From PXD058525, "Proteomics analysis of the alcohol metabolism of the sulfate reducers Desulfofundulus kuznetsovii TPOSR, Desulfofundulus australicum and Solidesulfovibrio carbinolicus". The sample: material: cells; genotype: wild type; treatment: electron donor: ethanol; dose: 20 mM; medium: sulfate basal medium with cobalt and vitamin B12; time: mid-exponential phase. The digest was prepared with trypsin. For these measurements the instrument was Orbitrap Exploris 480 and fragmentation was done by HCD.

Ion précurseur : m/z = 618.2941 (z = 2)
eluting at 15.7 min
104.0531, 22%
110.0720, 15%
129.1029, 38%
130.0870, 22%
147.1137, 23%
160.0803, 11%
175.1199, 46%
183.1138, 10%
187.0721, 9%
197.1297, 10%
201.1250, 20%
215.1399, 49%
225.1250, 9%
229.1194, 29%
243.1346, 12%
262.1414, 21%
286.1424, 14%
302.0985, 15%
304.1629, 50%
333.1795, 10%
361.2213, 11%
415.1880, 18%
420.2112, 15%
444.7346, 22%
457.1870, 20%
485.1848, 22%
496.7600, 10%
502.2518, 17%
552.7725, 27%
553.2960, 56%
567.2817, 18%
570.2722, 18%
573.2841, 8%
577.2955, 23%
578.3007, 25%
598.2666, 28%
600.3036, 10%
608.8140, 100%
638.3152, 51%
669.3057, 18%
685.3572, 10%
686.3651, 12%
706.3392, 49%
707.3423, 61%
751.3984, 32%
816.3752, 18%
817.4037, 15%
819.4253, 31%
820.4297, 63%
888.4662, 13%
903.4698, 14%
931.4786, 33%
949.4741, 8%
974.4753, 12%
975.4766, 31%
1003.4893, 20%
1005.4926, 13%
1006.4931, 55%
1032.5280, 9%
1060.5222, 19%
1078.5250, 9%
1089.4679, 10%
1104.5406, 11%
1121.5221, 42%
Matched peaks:
Imm-M 104.0531
Imm-H 110.0720
y1-H2O 129.1029
y1-NH3 130.0870
y1 147.1137
y2 262.1414
y3 333.1795
y4 420.2112
y8^2 444.7346
a4 457.1870
b4 485.1848
y9^2 502.2518
y10^2 552.7725
y5 567.2817
a5 570.2722
b5 598.2666
y6 638.3152
b6 669.3057
y7 751.3984
b7 816.3752
y8 888.4662
y9 1003.4893
b10 1089.4679
y10 1104.5406
Hits: {"MTDHIAFSADK": "99%"}
Modified residues: none
Matched intensity: 33%
Source protein: Methylthioribose-1-phosphate isomerase (mtnA, A0A4P6HIL0)
Order taken from the database: none
Probable co-eluting peptide: LDGEIETDSVR [z=2] - y1 175.1199, b2 229.1194, b3 286.1424, y3 361.2213, b4 415.1880, y5 577.2955, y6 706.3392, y7 819.4253, y9 1005.4926